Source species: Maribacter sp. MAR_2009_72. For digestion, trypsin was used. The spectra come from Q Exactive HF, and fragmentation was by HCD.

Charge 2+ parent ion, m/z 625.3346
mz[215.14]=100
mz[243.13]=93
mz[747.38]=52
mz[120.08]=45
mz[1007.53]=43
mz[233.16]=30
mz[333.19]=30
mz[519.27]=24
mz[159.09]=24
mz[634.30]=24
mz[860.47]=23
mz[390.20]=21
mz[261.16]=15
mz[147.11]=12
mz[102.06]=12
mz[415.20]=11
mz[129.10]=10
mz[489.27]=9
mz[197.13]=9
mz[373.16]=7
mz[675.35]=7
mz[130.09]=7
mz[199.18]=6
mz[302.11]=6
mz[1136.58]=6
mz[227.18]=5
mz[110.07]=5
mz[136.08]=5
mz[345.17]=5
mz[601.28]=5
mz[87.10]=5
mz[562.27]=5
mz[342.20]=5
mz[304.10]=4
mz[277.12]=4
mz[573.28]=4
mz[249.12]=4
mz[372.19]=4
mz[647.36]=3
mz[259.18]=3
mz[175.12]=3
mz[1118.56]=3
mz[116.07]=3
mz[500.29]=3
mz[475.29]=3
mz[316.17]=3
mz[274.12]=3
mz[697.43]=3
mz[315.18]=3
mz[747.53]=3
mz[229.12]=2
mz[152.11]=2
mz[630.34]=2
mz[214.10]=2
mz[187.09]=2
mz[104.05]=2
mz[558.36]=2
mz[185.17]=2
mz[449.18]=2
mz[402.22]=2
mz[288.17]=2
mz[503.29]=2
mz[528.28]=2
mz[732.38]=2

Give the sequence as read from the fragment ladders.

From precursor m/z 625.3346 and charge 2+, the neutral mass comes to 1248.655 Da.

y series read C-terminus first; origin at water plus a proton (19.018):
y1 147.11: +128.09 = K
y2 333.19: +186.08 = W
y3 519.27: +186.08 = W
y4 634.30: +115.03 = D
y5 747.38: +113.08 = L/I
y6 860.47: +113.09 = L/I
y7 1007.53: +147.06 = F
y8 1136.58: +129.05 = E
Last y ion to MH+: 113.08 = L/I

The b series goes from the N-terminus, and its starting value is a proton (1.007):
b2 243.13: +242.12 = a gap, perhaps E + L/I, or K + N
b3 390.20: +147.07 = F
b4 503.29: +113.09 = L/I

Assigned peptide LEFILDWWK, theoretical mass 1248.654 Da. The steps do not tell L from I, so the letters chosen there are not shown by the ladders.

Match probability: 99%
Marked peaks: 147.11 = y1, 333.19 = y2, 519.27 = y3, 634.30 = y4, 747.38 = y5, 860.47 = y6, 1007.53 = y7, 1136.58 = y8, 243.13 = b2, 390.20 = b3, 503.29 = b4, 129.10 = y1-H2O, 130.09 = y1-NH3, 315.18 = y2-H2O, 316.17 = y2-NH3, 1118.56 = y8-H2O, 372.19 = b3-H2O, 215.14 = a2, 475.29 = a4, 199.18 = internal IL-CO, 227.18 = internal IL, 229.12 = internal LD, 233.16 = internal FI-CO, 249.12 = internal EF-CO, 261.16 = internal FI, 274.12 = internal DW-CO, 277.12 = internal EF, 302.11 = internal DW, 342.20 = internal ILD, 373.16 = internal WW, 415.20 = internal LDW, 489.27 = internal FILD, 528.28 = internal ILDW, 601.28 = internal LDWW, 102.06 = imm E, 120.08 = imm F, 159.09 = imm W